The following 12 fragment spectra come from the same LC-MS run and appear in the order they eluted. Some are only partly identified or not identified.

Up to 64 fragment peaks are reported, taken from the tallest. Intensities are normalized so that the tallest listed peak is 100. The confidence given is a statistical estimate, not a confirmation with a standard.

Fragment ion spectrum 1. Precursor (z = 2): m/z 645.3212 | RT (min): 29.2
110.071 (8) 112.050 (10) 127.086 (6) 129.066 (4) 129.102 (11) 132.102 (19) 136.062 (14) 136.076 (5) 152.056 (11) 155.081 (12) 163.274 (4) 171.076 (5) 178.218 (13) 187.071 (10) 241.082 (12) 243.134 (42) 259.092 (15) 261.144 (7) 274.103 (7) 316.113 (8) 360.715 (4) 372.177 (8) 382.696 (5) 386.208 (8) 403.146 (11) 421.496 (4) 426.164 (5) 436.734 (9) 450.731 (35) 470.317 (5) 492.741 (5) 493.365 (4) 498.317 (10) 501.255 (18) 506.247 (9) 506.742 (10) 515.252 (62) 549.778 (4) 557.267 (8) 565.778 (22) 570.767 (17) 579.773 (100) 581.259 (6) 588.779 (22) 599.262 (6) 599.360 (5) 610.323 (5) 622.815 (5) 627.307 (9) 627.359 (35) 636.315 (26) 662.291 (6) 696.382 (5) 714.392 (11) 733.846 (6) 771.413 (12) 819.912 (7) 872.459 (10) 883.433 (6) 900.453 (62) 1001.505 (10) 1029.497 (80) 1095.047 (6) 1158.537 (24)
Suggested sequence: KRNVESGEEEL, 0.98
Cleavages seen: 7 of 10 | Organism: Homo sapiens
Fragment assignments:
| m/z | ion |
|---|---|
| 132.102 | y1 |
| 261.144 | y2 |
| 498.317 | b4 |
| 627.359 | b5 |
| 714.392 | b6 |
| 771.413 | b7 |
| 386.208 | b7^2+ |
| 900.453 | b8 |
| 450.731 | b8^2+ |
| 1029.497 | b9 |
| 515.252 | b9^2+ |
| 1158.537 | b10 |
| 579.773 | b10^2+ |
| 243.134 | y2-H2O |
| 372.177 | y3-H2O |
| 696.382 | b6-H2O |
| 883.433 | b8-NH3 |
| 506.247 | b9-H2O^2+ |
| 506.742 | b9-NH3^2+ |
| 570.767 | b10-H2O^2+ |
| 470.317 | a4 |
| 599.360 | a5 |
| 872.459 | a8 |
| 1001.505 | a9 |
| 636.315 | precursor-H2O^2+ |
| 187.071 | internal GE |
| 241.082 | internal EE-H2O |
| 259.092 | internal EE |
| 274.103 | internal ESG |
| 316.113 | internal GEE |
| 403.146 | internal ESGE |

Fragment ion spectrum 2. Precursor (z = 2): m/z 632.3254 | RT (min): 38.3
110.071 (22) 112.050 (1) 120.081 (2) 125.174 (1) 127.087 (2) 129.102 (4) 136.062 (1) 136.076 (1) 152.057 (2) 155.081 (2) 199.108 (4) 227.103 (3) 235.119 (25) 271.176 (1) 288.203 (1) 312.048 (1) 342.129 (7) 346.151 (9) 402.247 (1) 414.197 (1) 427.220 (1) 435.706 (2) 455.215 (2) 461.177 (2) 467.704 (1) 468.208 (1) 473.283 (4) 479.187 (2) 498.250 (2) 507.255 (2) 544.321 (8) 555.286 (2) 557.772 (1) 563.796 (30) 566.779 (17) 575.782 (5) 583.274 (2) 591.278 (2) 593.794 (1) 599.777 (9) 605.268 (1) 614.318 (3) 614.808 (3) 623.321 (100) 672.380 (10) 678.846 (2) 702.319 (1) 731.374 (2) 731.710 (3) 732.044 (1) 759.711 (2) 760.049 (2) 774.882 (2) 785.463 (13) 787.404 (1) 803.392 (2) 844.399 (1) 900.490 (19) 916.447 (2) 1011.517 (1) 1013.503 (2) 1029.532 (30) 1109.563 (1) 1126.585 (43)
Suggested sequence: HPEDLQAANRL, 0.99
Cleavages seen: 10 of 10 | Organism: Homo sapiens
Fragment assignments:
| m/z | ion |
|---|---|
| 288.203 | y2 |
| 402.247 | y3 |
| 473.283 | y4 |
| 544.321 | y5 |
| 672.380 | y6 |
| 785.463 | y7 |
| 900.490 | y8 |
| 1029.532 | y9 |
| 1126.585 | y10 |
| 563.796 | y10^2+ |
| 235.119 | b2 |
| 479.187 | b4 |
| 566.779 | b10^2+ |
| 271.176 | y2-NH3 |
| 1011.517 | y9-H2O |
| 1109.563 | y10-NH3 |
| 555.286 | y10-NH3^2+ |
| 346.151 | b3-H2O |
| 461.177 | b4-H2O |
| 702.319 | b6-H2O |
| 844.399 | b8-H2O |
| 557.772 | b10-H2O^2+ |
| 623.321 | precursor-H2O^2+ |
| 199.108 | internal PE-CO |
| 227.103 | internal PE |
| 342.129 | internal PED |
| 455.215 | internal PEDL |
| 583.274 | internal PEDLQ |
| 110.071 | immonium H |

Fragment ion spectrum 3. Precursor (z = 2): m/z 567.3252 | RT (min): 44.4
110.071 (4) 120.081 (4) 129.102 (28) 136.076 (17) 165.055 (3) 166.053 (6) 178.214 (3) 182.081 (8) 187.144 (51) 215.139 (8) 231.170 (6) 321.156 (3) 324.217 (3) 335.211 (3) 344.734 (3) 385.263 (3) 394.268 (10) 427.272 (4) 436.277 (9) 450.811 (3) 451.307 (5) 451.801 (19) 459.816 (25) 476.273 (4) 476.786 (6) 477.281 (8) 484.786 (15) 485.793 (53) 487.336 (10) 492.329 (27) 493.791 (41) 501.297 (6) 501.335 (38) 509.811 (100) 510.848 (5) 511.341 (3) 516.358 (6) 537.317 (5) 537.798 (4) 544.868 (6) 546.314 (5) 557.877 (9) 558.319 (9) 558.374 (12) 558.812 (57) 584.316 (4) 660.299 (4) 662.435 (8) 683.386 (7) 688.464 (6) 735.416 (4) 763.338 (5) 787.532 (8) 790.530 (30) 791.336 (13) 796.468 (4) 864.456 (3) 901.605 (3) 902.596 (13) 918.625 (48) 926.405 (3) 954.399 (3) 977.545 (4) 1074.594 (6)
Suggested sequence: RLEGQVLRY, 0.99
Cleavages seen: 7 of 8 | Organism: Homo sapiens
Fragment assignments:
| m/z | ion |
|---|---|
| 182.081 | y1 |
| 735.416 | y6 |
| 864.456 | y7 |
| 977.545 | y8 |
| 584.316 | b5 |
| 683.386 | b6 |
| 796.468 | b7 |
| 476.786 | b8^2+ |
| 321.156 | y2-NH3 |
| 558.319 | precursor-H2O^2+ |
| 558.812 | precursor-NH3^2+ |
| 136.076 | immonium Y |

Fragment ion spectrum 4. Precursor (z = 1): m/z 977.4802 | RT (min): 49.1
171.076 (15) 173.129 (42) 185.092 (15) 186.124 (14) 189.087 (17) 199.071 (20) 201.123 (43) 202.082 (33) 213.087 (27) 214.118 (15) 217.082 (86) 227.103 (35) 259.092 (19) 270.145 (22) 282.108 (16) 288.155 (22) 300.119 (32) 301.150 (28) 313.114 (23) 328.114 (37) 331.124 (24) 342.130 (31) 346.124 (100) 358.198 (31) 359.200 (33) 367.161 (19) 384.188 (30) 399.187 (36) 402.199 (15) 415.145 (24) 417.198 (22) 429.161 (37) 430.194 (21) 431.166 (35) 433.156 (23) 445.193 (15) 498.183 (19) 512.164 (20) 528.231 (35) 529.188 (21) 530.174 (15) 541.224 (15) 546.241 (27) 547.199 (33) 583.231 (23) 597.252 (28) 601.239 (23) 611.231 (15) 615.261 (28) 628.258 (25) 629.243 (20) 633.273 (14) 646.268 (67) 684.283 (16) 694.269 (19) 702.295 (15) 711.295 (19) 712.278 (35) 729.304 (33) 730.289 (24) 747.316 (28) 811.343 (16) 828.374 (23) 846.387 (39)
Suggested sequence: TVSEESNVL, 0.95
Cleavages seen: 7 of 8 | Organism: Homo sapiens
Fragment assignments:
| m/z | ion |
|---|---|
| 201.123 | b2 |
| 288.155 | b3 |
| 417.198 | b4 |
| 546.241 | b5 |
| 633.273 | b6 |
| 747.316 | b7 |
| 846.387 | b8 |
| 399.187 | b4-H2O |
| 528.231 | b5-H2O |
| 615.261 | b6-H2O |
| 729.304 | b7-H2O |
| 730.289 | b7-NH3 |
| 828.374 | b8-H2O |
| 173.129 | a2 |
| 301.150 | internal SNV |
| 313.114 | internal ESN-H2O |
| 328.114 | internal SEE-H2O |
| 331.124 | internal ESN |
| 346.124 | internal SEE |
| 430.194 | internal ESNV |
| 433.156 | internal SEES |
| 445.193 | internal VSEE |

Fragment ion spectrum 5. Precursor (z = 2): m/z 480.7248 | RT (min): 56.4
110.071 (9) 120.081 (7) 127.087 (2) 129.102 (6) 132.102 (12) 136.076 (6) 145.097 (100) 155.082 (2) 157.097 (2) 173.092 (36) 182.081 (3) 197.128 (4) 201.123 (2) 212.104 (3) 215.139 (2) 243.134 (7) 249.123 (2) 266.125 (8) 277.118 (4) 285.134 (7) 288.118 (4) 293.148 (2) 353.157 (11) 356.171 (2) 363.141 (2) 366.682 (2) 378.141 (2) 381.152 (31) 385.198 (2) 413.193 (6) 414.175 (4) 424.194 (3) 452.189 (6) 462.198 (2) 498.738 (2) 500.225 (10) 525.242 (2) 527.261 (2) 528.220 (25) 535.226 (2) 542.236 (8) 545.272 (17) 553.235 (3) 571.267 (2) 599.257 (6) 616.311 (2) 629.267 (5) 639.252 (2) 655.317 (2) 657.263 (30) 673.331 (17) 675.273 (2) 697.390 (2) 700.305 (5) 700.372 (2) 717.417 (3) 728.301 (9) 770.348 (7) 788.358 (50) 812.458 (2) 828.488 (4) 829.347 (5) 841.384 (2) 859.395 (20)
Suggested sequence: TADGAHFEL, 0.99
Cleavages seen: 8 of 8 | Organism: Homo sapiens
Fragment assignments:
| m/z | ion |
|---|---|
| 132.102 | y1 |
| 545.272 | y4 |
| 616.311 | y5 |
| 673.331 | y6 |
| 788.358 | y7 |
| 859.395 | y8 |
| 173.092 | b2 |
| 288.118 | b3 |
| 553.235 | b6 |
| 277.118 | b6^2+ |
| 700.305 | b7 |
| 829.347 | b8 |
| 243.134 | y2-H2O |
| 527.261 | y4-H2O |
| 655.317 | y6-H2O |
| 770.348 | y7-H2O |
| 841.384 | y8-H2O |
| 155.082 | b2-H2O |
| 535.226 | b6-H2O |
| 145.097 | a2 |
| 525.242 | a6 |
| 266.125 | internal GAH |
| 285.134 | internal HF |
| 356.171 | internal AHF |
| 381.152 | internal DGAH |
| 413.193 | internal GAHF |
| 414.175 | internal HFE |
| 110.071 | immonium H |
| 120.081 | immonium F |

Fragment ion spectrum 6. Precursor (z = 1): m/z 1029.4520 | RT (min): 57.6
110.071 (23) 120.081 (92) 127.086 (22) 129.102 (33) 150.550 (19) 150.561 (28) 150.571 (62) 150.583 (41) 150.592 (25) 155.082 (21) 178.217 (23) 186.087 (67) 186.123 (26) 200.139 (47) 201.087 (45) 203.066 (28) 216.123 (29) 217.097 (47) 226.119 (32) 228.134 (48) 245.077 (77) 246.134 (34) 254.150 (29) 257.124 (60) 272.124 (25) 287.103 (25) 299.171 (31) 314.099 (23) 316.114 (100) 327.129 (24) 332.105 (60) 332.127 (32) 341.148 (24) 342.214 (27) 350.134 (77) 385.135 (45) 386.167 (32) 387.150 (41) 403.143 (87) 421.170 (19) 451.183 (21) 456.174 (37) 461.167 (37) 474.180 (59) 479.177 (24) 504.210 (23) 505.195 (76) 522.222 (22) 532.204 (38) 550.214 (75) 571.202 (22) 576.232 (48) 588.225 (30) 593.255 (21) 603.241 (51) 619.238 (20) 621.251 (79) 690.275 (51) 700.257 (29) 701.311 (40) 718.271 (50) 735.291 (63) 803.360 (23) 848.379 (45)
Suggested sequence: FSDEAANIY, 0.95
Cleavages seen: 6 of 8 | Organism: Homo sapiens
Fragment assignments:
| m/z | ion |
|---|---|
| 350.134 | b3 |
| 479.177 | b4 |
| 550.214 | b5 |
| 621.251 | b6 |
| 735.291 | b7 |
| 848.379 | b8 |
| 461.167 | b4-H2O |
| 532.204 | b5-H2O |
| 603.241 | b6-H2O |
| 718.271 | b7-NH3 |
| 451.183 | a4 |
| 522.222 | a5 |
| 593.255 | a6 |
| 257.124 | internal AAN |
| 272.124 | internal EAA |
| 299.171 | internal ANI |
| 316.114 | internal DEA |
| 386.167 | internal EAAN |
| 387.150 | internal DEAA |
| 403.143 | internal SDEA |
| 120.081 | immonium F |

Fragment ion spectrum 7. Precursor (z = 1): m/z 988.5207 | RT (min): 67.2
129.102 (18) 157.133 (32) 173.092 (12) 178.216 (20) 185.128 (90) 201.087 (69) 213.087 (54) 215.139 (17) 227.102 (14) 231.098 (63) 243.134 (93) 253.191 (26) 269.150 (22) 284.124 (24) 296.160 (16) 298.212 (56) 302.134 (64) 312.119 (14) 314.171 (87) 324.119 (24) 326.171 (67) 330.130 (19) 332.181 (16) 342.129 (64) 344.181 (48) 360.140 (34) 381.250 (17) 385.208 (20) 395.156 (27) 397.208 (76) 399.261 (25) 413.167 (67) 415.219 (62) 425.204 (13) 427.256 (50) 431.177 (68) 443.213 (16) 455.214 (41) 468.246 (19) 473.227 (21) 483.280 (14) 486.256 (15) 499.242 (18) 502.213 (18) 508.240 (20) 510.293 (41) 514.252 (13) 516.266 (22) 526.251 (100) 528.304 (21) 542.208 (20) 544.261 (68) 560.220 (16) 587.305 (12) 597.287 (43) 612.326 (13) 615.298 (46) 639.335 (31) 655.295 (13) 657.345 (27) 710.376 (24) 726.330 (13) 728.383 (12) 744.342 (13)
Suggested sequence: TLEALEAEL, 0.55 or LAIETEAEL, 0.20 or EALTEAELL, 0.10
Another sequence also explains some of the peaks.
Fragment assignments (first sequence):
| m/z | ion |
|---|---|
| 332.181 | y3 |
| 215.139 | b2 |
| 344.181 | b3 |
| 415.219 | b4 |
| 528.304 | b5 |
| 657.345 | b6 |
| 728.383 | b7 |
| 243.134 | y2-H2O |
| 314.171 | y3-H2O |
| 443.213 | y4-H2O |
| 397.208 | b4-H2O |
| 510.293 | b5-H2O |
| 639.335 | b6-H2O |
| 710.376 | b7-H2O |

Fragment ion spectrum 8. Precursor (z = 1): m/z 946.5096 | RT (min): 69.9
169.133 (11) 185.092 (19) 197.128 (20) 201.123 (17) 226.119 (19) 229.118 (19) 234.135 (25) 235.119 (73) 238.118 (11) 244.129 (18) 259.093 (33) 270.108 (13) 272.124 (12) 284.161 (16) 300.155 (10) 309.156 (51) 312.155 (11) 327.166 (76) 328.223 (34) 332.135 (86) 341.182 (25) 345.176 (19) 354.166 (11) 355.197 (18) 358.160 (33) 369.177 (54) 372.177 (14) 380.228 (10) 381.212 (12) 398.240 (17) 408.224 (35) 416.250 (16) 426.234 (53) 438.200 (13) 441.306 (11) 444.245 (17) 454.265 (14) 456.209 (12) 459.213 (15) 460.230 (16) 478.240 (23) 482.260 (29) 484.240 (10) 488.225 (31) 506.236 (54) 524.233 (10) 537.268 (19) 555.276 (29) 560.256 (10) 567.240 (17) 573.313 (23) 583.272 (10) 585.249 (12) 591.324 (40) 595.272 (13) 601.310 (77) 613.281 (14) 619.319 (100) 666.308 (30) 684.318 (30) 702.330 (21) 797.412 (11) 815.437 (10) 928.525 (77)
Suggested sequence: AATTVEEIL, 0.90
Cleavages seen: 4 of 8 | Organism: Homo sapiens
Fragment assignments:
| m/z | ion |
|---|---|
| 244.129 | b3 |
| 345.176 | b4 |
| 444.245 | b5 |
| 702.330 | b7 |
| 327.166 | b4-H2O |
| 426.234 | b5-H2O |
| 555.276 | b6-H2O |
| 684.318 | b7-H2O |
| 797.412 | b8-H2O |
| 416.250 | a5 |

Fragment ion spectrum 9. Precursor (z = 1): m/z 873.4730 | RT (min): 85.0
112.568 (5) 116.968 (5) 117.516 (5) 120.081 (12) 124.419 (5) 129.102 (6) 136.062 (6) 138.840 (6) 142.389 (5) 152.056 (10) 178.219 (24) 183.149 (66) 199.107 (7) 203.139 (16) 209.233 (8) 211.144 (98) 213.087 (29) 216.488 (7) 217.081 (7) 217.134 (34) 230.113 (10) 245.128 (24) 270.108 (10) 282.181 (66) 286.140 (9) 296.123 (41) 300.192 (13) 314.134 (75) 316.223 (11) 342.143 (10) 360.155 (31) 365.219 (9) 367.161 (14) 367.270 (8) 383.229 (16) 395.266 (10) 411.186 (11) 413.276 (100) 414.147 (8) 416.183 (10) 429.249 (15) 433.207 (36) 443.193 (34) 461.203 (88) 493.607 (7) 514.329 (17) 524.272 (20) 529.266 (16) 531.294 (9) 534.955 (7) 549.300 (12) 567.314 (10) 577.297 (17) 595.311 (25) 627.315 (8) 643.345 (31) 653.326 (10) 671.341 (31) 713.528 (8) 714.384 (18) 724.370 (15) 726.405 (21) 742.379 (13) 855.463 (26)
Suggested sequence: FPDTPLAL, 0.99
Cleavages seen: 7 of 7 | Organism: Homo sapiens
Fragment assignments:
| m/z | ion |
|---|---|
| 203.139 | y2 |
| 316.223 | y3 |
| 413.276 | y4 |
| 514.329 | y5 |
| 726.405 | y7 |
| 245.128 | b2 |
| 360.155 | b3 |
| 461.203 | b4 |
| 671.341 | b6 |
| 742.379 | b7 |
| 395.266 | y4-H2O |
| 443.193 | b4-H2O |
| 653.326 | b6-H2O |
| 724.370 | b7-H2O |
| 217.134 | a2 |
| 433.207 | a4 |
| 643.345 | a6 |
| 714.384 | a7 |
| 855.463 | precursor-H2O |
| 282.181 | internal PLA |
| 296.123 | internal PDT-H2O |
| 314.134 | internal PDT |
| 383.229 | internal TPLA |
| 411.186 | internal PDTP |
| 524.272 | internal PDTPL |
| 595.311 | internal PDTPLA |
| 120.081 | immonium F |

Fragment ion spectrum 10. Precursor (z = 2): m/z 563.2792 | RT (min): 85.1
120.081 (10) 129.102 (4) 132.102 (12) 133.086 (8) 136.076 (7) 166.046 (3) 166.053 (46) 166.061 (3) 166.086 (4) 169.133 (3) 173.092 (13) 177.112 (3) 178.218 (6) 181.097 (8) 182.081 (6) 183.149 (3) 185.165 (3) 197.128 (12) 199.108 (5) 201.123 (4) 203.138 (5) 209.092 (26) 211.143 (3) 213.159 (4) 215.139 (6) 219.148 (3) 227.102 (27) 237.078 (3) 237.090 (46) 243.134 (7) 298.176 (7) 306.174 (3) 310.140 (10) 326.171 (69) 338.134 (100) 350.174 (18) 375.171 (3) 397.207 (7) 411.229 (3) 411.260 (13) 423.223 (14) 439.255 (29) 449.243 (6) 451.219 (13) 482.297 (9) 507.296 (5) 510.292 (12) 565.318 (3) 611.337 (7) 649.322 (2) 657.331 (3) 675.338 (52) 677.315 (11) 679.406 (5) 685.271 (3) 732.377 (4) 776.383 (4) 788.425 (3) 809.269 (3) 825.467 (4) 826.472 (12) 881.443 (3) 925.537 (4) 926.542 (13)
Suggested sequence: [-17.0265]-QPELPEVIAM[+15.9949], 0.99
Cleavages seen: 7 of 9 | Organism: Homo sapiens
Fragment assignments:
| m/z | ion |
|---|---|
| 166.053 | y1 |
| 237.090 | y2 |
| 350.174 | y3 |
| 449.243 | y4 |
| 675.338 | y6 |
| 788.425 | y7 |
| 209.092 | b2 |
| 338.134 | b3 |
| 451.219 | b4 |
| 677.315 | b6 |
| 776.383 | b7 |
| 173.092 | y2-CH4SO |
| 611.337 | y6-CH4SO |
| 657.331 | y6-H2O |
| 181.097 | a2 |
| 310.140 | a3 |
| 423.223 | a4 |
| 649.322 | a6 |
| 183.149 | internal LP-CO |
| 185.165 | internal VI-CO |
| 199.108 | internal PE-CO |
| 211.143 | internal LP |
| 213.159 | internal VI |
| 215.139 | internal EL-CO |
| 227.102 | internal PE |
| 243.134 | internal EL |
| 326.171 | internal PEV |
| 439.255 | internal LPEV |
| 510.292 | internal PEVIA |

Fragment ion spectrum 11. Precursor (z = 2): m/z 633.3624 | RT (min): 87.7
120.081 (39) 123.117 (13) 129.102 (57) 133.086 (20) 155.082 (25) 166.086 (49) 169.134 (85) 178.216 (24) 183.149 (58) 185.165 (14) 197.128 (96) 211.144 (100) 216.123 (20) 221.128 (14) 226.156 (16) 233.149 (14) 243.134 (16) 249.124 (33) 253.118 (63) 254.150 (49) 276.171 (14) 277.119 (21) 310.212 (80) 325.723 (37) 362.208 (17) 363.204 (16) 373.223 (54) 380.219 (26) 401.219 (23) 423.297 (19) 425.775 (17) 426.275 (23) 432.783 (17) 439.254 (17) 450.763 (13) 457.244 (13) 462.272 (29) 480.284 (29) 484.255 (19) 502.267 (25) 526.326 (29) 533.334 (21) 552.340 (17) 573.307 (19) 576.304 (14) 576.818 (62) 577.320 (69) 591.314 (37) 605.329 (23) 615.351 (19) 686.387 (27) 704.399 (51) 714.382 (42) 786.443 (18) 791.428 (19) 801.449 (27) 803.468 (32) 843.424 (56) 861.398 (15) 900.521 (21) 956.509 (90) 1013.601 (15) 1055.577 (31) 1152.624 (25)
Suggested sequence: LPVLESFKVSF, 0.99
Cleavages seen: 8 of 10 | Organism: Homo sapiens
Fragment assignments:
| m/z | ion |
|---|---|
| 166.086 | y1 |
| 253.118 | y2 |
| 480.284 | y4 |
| 714.382 | y6 |
| 843.424 | y7 |
| 956.509 | y8 |
| 1055.577 | y9 |
| 1152.624 | y10 |
| 576.818 | y10^2+ |
| 211.144 | b2 |
| 310.212 | b3 |
| 423.297 | b4 |
| 552.340 | b5 |
| 786.443 | b7 |
| 1013.601 | b9 |
| 462.272 | y4-H2O |
| 183.149 | a2 |
| 363.204 | internal SFK |
| 439.254 | internal PVLE |
| 120.081 | immonium F |
| 577.320 | y10^2+ 13C |

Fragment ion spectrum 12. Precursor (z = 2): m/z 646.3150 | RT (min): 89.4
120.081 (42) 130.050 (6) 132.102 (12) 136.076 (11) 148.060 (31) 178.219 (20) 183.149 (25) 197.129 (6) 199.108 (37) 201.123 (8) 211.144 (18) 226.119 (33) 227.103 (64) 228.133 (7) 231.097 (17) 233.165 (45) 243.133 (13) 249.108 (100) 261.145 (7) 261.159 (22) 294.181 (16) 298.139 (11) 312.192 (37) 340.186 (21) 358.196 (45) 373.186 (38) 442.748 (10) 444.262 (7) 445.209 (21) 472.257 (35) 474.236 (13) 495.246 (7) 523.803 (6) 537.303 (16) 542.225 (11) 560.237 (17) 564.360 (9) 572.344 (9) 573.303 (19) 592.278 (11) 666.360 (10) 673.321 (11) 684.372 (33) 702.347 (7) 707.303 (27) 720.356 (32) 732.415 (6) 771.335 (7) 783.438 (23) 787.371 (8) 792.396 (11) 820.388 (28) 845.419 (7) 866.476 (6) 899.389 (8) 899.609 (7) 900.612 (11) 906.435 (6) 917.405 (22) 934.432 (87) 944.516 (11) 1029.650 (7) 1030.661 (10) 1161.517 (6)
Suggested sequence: FPAEFDLNPEL, 0.99
Cleavages seen: 7 of 10 | Organism: Homo sapiens
Fragment assignments:
| m/z | ion |
|---|---|
| 132.102 | y1 |
| 261.145 | y2 |
| 358.196 | y3 |
| 445.209 | b4 |
| 592.278 | b5 |
| 707.303 | b6 |
| 820.388 | b7 |
| 934.432 | b8 |
| 243.133 | y2-H2O |
| 340.186 | y3-H2O |
| 917.405 | b8-NH3 |
| 792.396 | a7 |
| 906.435 | a8 |
| 298.139 | internal PAE |
| 560.237 | internal PAEFD |
| 673.321 | internal PAEFDL |
| 120.081 | immonium F |

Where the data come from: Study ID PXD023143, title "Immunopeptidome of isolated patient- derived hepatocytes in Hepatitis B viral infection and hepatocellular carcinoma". The sample analysed here came from Homo sapiens. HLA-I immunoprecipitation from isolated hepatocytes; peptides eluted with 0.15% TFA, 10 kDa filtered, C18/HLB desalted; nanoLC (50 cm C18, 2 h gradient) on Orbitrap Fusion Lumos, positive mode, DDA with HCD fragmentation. The sample: extract: HLA-I bound peptides (immunoprecipitation). Digestion enzyme: none used. Instrument: Orbitrap Fusion Lumos, HCD.